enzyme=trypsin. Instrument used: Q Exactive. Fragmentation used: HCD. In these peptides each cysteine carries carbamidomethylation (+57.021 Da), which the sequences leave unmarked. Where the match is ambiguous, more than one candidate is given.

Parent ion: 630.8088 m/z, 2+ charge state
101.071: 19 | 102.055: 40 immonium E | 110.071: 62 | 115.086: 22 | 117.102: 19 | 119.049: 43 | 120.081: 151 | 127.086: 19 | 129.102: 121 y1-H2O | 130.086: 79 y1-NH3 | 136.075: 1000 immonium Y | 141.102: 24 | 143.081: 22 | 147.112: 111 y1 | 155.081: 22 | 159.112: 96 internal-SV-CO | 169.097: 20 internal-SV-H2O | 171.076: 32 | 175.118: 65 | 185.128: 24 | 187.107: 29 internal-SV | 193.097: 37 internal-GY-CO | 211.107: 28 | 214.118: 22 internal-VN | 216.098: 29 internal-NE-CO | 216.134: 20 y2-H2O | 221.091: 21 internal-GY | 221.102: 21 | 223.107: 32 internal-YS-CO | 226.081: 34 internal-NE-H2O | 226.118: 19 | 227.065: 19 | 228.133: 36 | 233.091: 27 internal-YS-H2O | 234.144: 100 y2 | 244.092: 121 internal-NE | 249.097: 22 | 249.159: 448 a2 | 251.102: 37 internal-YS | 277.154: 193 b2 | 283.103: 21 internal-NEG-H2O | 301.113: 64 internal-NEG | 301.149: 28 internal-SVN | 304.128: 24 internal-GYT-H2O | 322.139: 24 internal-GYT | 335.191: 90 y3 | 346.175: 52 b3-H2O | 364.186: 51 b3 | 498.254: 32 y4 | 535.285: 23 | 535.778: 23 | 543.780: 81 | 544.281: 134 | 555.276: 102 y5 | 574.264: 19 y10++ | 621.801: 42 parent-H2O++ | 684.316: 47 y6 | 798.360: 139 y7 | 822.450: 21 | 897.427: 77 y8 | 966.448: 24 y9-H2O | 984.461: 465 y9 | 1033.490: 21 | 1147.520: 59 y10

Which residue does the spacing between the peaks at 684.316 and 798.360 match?
Gap 114.044: asparagine (N), residue mass 114.043.

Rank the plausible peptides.
IYSVNEGYTSK
Est. probability: 0.99
Also possible: none found

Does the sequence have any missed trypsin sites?
The peptide contains none.

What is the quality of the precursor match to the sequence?
The calculated m/z is 630.8090, so the error is -0.3 ppm.